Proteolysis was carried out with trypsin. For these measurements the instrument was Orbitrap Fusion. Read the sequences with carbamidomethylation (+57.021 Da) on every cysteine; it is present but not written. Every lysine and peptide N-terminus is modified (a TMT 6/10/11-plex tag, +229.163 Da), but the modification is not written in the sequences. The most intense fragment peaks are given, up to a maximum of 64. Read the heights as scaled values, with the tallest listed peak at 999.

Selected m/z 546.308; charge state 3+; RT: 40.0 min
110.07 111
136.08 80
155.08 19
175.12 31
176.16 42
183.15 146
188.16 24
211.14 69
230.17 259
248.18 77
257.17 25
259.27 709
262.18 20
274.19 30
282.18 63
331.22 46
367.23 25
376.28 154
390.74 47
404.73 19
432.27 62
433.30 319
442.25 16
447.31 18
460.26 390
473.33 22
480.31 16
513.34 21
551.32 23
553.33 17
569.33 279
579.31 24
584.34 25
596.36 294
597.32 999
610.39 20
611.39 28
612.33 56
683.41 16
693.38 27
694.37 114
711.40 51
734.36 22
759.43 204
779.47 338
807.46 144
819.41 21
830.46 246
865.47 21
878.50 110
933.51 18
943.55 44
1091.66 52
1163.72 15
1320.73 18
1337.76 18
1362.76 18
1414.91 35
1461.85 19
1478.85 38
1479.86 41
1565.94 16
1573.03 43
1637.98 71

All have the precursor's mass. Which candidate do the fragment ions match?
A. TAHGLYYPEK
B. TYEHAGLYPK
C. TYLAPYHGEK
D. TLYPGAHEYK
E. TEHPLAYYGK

TEHPLAYYGK, choice E.

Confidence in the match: very strong
Labelled peaks: b_3 (597.32); b_2 (460.26); a_5 (779.47); y_2 (433.30); y_3 (596.36); a_3 (569.33); tag ion (230.17); y_5 (830.46); y_4 (759.43); y_1 (376.28); int(PL-CO) (183.15); b_5 (807.46); b_4 (694.37); immonium H (110.07); b_6 (878.50); immonium Y (136.08); int(PL) (211.14); int(PLA) (282.18); a_2 (432.27); b_1 (331.22); y_6 (943.55); b_3-H2O (579.31); b_2-H2O (442.25)